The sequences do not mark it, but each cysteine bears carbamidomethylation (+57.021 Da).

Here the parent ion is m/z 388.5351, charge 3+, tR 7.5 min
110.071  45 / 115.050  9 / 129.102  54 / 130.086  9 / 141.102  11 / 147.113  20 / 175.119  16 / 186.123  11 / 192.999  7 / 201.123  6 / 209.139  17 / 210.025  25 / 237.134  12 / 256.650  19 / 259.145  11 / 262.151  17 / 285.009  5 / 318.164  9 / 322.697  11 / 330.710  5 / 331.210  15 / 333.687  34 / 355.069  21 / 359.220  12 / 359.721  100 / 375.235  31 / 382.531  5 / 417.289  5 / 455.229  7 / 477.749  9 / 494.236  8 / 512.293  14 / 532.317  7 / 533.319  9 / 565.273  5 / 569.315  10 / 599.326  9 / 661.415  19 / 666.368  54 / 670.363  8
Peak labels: y(1) at 175.119, y(2) at 262.151, y(3) at 375.235, y(4) at 512.293, y(4)++ at 256.650, y(5) at 599.326, y(6) at 670.363, b(2) at 237.134, b(4) at 494.236, b(5) at 565.273, y(8)-H2O++ at 455.229, a(2) at 209.139, precursor-H2O+++ at 382.531, imm(H) at 110.071
Peptide call: HVEQASHLSR, 0.99
Modifications: none | Chemical formula: C48H78N18O16 | Monoisotopic mass: 1162.5843 Da | Precursor mass error: -0.7 ppm | Share of listed intensity explained: 30% | Neutral mass: 1162.583 Da

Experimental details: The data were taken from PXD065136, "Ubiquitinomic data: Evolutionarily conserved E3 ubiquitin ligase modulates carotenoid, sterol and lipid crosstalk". Sample source (organism): Phaffia rhodozyma. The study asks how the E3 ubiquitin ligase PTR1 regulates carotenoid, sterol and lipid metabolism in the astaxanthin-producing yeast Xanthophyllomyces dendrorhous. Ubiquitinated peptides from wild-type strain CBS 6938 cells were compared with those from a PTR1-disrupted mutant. Conditions of this sample: strain: CBS 6938; material: cells; time: 12 h culture; extract: K-ε-GG ubiquitin remnant peptide enrichment. Enzyme: trypsin. Spectra from Q Exactive HF-X, fragmentation method HCD.